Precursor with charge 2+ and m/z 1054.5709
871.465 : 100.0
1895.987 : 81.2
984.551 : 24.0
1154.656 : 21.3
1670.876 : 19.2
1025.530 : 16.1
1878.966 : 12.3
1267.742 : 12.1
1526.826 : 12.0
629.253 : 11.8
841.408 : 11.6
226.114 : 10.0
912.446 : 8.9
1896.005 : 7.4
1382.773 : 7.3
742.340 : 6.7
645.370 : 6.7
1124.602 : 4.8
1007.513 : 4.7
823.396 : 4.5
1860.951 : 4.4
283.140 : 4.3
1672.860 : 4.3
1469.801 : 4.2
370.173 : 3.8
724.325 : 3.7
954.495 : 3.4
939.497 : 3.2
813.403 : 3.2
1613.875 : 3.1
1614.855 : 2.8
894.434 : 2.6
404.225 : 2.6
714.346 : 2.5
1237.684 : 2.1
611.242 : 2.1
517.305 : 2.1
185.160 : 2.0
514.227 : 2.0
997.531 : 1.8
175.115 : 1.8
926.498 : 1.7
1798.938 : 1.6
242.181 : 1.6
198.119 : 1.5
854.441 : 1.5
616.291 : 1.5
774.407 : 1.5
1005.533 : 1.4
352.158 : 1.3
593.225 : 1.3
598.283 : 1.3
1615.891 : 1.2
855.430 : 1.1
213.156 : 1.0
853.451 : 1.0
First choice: VLPQGSGSDLVALPEGAIQTR, probability 0.95
PTMs: none | Elemental formula: C91H154N26O31 | Calculated monoisotopic mass: 2107.1273 Da | Precursor mass error: -0.0 ppm | Bond coverage: 13 of 20 | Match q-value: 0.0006 | Neutral mass: 2107.127 Da
Peak annotations: {"283.14": "int. PQG", "370.17": "int. PQGS", "404.23": "y3", "514.23": "int. PQGSGS", "645.37": "y6", "774.41": "y7", "823.40": "b9-H2O", "841.41": "b9", "853.45": "y8-H2O", "854.44": "y8-NH3", "871.47": "y8", "926.50": "a10", "939.50": "y19-H2O++", "954.50": "b10", "984.55": "y9", "1124.60": "b12", "1154.66": "y11", "1237.68": "b13", "1267.74": "y12", "1382.77": "y13", "1469.80": "y14", "1526.83": "y15", "1670.88": "y17", "1798.94": "y18", "1878.97": "y19-NH3", "1895.99": "y19"}

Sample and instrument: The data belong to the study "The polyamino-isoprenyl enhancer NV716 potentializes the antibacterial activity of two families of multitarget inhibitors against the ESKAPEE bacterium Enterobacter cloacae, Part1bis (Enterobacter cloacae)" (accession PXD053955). In terms of species, the sample is from Enterobacter cloacae. Sample conditions: strain: ATCC 23355; material: cell lysate; extract: streptavidin enrichment of click-labelled proteins. The digesting enzyme was trypsin. Source instrument: Q Exactive Plus. Peaks come from MaxQuant's processed lists, in which most multiply charged fragments are given as 1+.